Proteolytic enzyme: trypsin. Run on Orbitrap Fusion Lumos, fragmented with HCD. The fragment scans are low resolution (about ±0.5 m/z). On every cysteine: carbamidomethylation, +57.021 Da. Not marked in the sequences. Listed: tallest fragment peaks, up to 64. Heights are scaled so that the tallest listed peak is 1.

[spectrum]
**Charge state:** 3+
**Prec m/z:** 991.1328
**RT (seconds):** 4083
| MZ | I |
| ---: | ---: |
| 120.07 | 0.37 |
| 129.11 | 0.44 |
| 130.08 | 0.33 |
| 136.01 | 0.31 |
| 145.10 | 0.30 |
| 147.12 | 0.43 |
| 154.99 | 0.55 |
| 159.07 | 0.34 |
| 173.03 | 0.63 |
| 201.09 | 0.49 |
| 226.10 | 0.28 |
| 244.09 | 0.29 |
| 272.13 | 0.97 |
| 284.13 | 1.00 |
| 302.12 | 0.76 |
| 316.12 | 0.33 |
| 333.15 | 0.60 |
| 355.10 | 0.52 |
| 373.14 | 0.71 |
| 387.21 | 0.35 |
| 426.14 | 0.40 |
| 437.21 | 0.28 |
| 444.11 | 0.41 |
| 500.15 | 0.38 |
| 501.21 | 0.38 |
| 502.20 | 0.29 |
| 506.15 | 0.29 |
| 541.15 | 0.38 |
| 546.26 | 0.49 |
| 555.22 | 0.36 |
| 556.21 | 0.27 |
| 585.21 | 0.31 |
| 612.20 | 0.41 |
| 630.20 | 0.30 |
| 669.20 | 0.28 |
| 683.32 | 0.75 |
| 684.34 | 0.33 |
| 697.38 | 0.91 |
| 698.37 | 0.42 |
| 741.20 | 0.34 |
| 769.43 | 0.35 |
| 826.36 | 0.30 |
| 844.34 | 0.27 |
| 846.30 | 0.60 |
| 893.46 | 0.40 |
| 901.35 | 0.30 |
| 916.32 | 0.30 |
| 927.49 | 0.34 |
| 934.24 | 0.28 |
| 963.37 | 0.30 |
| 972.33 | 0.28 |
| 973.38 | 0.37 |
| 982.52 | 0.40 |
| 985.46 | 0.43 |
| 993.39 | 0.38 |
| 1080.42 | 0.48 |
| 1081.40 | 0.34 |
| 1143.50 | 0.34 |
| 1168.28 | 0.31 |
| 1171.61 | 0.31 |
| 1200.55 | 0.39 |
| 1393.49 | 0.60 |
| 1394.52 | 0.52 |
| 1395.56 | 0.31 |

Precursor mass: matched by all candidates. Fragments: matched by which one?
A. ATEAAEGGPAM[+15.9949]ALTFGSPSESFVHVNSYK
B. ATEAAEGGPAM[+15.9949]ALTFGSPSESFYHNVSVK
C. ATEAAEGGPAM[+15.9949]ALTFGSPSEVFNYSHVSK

The answer is B, ATEAAEGGPAM[+15.9949]ALTFGSPSESFYHNVSVK. The number of matched b and y ions is 19 for A, 22 for B and 18 for C.

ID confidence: very high
Peaks accounted for: 147.12 [y1]; 333.15 [y3]; 546.26 [y5]; 683.32 [y6]; 846.30 [y7]; 993.39 [y8]; 1080.42 [y9]; 1393.49 [y12]; 697.38 [y12 2+]; 769.43 [y14 2+]; 893.46 [y16 2+]; 1143.50 [y21 2+]; 1171.61 [y22 2+]; 1200.55 [y23 2+]; 173.03 [b2]; 302.12 [b3]; 373.14 [b4]; 444.11 [b5]; 630.20 [b7]; 154.99 [b2-H2O]; 355.10 [b4-H2O]; 426.14 [b5-H2O]; 555.22 [b6-H2O]; 612.20 [b7-H2O]; 669.20 [b8-H2O]; 145.10 [a2]; 120.07 [imm. F]; 136.01 [imm. Y]; 684.34 [y6 isotope]; 1081.40 [y9 isotope]; 1394.52 [y12 isotope]